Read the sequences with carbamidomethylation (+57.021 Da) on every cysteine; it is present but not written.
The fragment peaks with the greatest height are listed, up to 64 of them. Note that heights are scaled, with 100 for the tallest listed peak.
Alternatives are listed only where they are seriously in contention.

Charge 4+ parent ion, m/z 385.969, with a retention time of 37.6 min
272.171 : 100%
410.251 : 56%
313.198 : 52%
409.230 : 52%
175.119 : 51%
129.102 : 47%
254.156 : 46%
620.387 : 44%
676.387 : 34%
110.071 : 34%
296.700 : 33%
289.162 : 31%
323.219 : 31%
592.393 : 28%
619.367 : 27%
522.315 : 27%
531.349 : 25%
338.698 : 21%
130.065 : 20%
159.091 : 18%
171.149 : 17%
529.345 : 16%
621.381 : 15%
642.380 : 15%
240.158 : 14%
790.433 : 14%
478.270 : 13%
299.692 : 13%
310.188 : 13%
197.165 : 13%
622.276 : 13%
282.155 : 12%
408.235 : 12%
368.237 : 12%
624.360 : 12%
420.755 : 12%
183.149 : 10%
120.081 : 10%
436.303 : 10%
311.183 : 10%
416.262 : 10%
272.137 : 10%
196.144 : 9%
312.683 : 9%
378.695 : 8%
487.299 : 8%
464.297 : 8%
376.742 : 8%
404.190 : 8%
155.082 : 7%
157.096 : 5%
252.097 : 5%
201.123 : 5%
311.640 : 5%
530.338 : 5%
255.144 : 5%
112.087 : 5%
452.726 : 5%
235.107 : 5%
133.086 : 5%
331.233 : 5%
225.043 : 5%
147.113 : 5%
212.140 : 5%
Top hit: GVRPPIMNGPLHPR - high, 99%
Mods: none
Source protein: C-terminal-binding protein 1 (CTBP1, Q13363)
Protein positions: 14-27
Protein's organism: Homo sapiens
Order not shown by the fragments: G1-V2
Peak annotations:
272.171 : 100% = y2
410.251 : 56% = b4
313.198 : 52% = b3
409.230 : 52% = y3
175.119 : 51% = y1
129.102 : 47% = a2
254.156 : 46% = b5²⁺
620.387 : 44% = b6
676.387 : 34% = y6
110.071 : 34% = Imm-H
296.700 : 33% = unassigned
289.162 : 31% = unassigned
323.219 : 31% = unassigned
592.393 : 28% = a6
619.367 : 27% = y5
522.315 : 27% = y4
531.349 : 25% = unassigned
338.698 : 21% = y6²⁺
130.065 : 20% = unassigned
159.091 : 18% = unassigned
171.149 : 17% = unassigned
529.345 : 16% = unassigned
621.381 : 15% = unassigned
642.380 : 15% = unassigned
240.158 : 14% = unassigned
790.433 : 14% = y7
478.270 : 13% = unassigned
299.692 : 13% = unassigned
310.188 : 13% = y5²⁺
197.165 : 13% = unassigned
622.276 : 13% = unassigned
282.155 : 12% = unassigned
408.235 : 12% = unassigned
368.237 : 12% = unassigned
624.360 : 12% = unassigned
420.755 : 12% = unassigned
183.149 : 10% = unassigned
120.081 : 10% = unassigned
436.303 : 10% = unassigned
311.183 : 10% = unassigned
416.262 : 10% = unassigned
272.137 : 10% = unassigned
196.144 : 9% = unassigned
312.683 : 9% = unassigned
378.695 : 8% = unassigned
487.299 : 8% = unassigned
464.297 : 8% = internal RPPI
376.742 : 8% = unassigned
404.190 : 8% = unassigned
155.082 : 7% = internal GP
157.096 : 5% = b2
252.097 : 5% = unassigned
201.123 : 5% = unassigned
311.640 : 5% = unassigned
530.338 : 5% = unassigned
255.144 : 5% = y2-NH3
112.087 : 5% = Imm-R-NH3
452.726 : 5% = y8-NH3²⁺
235.107 : 5% = unassigned
133.086 : 5% = unassigned
331.233 : 5% = unassigned
225.043 : 5% = unassigned
147.113 : 5% = unassigned
212.140 : 5% = unassigned

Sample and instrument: Sample species: Homo sapiens. For these spectra the fragmentation method was HCD.